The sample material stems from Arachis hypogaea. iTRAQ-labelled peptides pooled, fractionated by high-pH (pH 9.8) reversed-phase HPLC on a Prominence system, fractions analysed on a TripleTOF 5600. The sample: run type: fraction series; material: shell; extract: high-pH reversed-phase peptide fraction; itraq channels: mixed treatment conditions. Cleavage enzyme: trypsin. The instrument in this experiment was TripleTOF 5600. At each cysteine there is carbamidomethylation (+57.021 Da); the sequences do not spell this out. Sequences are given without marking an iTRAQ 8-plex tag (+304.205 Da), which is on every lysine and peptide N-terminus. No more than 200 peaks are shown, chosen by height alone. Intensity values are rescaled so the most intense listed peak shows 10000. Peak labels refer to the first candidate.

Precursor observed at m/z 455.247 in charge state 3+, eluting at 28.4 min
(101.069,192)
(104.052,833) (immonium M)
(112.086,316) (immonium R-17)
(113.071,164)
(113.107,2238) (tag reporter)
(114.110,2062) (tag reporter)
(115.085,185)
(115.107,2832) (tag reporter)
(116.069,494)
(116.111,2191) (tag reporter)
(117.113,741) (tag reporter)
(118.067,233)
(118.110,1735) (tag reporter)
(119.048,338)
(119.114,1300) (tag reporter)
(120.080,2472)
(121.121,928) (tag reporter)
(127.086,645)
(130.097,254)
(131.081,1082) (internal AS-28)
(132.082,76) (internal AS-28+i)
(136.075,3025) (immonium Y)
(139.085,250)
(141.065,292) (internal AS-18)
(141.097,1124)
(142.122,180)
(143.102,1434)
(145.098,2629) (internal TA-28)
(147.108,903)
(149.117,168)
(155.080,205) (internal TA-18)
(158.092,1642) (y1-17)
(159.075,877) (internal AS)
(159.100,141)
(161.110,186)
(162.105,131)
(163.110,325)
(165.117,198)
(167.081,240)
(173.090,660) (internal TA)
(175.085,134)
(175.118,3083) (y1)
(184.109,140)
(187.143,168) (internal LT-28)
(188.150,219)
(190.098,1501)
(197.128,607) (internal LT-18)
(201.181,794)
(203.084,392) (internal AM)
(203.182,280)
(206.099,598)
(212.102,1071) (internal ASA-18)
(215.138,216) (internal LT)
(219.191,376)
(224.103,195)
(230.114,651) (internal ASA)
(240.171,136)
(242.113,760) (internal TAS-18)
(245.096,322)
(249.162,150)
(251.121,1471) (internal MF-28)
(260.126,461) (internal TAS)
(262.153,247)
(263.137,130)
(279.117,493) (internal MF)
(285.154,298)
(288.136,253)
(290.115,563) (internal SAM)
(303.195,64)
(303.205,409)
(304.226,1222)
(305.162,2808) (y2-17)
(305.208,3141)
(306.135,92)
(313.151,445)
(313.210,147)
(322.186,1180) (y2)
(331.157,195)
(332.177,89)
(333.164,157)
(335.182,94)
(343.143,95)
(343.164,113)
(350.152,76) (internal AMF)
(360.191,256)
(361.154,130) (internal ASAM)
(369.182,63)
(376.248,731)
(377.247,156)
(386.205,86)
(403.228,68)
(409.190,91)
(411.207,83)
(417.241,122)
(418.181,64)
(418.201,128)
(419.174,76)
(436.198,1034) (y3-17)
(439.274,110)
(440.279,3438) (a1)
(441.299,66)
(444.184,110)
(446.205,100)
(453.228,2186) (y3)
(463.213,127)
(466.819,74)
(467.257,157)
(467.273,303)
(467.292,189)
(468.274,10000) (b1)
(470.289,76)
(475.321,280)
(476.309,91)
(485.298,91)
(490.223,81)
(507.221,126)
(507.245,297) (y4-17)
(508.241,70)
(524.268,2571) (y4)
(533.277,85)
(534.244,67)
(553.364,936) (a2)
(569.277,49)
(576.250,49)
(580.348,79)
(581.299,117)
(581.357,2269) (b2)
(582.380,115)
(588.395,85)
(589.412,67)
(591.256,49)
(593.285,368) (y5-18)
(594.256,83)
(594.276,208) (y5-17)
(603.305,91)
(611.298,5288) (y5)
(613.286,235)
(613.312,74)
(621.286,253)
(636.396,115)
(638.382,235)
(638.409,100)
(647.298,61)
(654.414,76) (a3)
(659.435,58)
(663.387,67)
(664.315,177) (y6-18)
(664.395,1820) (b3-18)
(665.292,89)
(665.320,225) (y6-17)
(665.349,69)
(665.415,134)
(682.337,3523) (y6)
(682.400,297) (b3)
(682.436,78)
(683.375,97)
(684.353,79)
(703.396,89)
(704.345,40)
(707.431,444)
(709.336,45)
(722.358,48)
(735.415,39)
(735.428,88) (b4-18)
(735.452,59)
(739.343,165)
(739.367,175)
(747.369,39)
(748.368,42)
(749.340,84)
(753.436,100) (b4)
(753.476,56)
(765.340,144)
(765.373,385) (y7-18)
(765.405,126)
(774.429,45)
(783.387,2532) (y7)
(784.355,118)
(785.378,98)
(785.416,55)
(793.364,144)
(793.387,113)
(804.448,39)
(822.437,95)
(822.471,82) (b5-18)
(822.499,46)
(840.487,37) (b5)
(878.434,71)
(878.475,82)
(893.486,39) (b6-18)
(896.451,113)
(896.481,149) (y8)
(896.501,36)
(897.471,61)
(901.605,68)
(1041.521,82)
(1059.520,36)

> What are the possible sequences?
{"YLTASAMFR": "99%"}